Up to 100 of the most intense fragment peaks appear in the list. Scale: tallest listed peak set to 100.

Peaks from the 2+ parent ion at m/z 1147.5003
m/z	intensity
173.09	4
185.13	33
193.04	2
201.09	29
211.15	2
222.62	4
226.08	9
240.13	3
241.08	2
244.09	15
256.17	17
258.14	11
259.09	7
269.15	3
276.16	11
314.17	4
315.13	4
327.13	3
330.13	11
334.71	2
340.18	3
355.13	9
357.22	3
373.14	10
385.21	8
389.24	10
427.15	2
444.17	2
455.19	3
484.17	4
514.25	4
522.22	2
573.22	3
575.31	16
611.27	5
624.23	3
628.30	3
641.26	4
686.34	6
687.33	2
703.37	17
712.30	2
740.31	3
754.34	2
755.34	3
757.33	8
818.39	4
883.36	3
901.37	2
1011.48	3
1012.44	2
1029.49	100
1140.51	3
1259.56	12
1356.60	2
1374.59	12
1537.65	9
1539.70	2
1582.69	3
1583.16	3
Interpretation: ALAEENEYDTEPNDQGEIEK
Confidence: 99%
Chemical formula: C95H144N24O42; Calculated mass: 2292.9870 Da; Precursor mass error: -0.4 ppm; Bond coverage: 14 of 19; Protein: quinol--cytochrome-c reductase (SMACR_08476, A0A8S8ZGR1); Protein's organism: Sordaria macrospora; Observed mass: 2292.986 Da; Order taken from the database: A1-L2, T10-E11, P12-N13, G16-E17, E19-K20
Peak assignments:
y9 1029.49
b2 185.13
internal AE 201.09
b3 256.17
y6 703.37
y5 575.31
internal EN 244.09
y11 1259.56
y12 1374.59
y2-H2O 258.14
y2 276.16
internal AEE 330.13
y3 389.24
internal EEN 373.14
internal EN-H2O 226.08
y13 1537.65
internal EEN-H2O 355.13
b4 385.21
b7 757.33
internal EE 259.09
y6-NH3 686.34
b6-NH3 611.27
internal LAE 314.17
internal AE-CO 173.09
internal PNDQGE 641.26
internal QGE 315.13
b5 514.25
y7 818.39
a4 357.22
b7-NH3 740.31
y10-H2O 1140.51
internal PNDQ 455.19
y9-H2O 1011.48
internal PND 327.13
b6 628.30
internal AEEN 444.17
y9-NH3 1012.44
internal EE-H2O 241.08
y12-H2O 1356.60

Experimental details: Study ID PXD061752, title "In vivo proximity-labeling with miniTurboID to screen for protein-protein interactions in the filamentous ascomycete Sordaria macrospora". Sample organism: Sordaria macrospora. The sample: material: mycelium, biotin affinity-enriched proteins; medium: Biomalt maize medium. Protein cleavage by trypsin. The mass spectrometer was Q Exactive HF. The software merged each recognised isotope cluster into one peak at charge 1.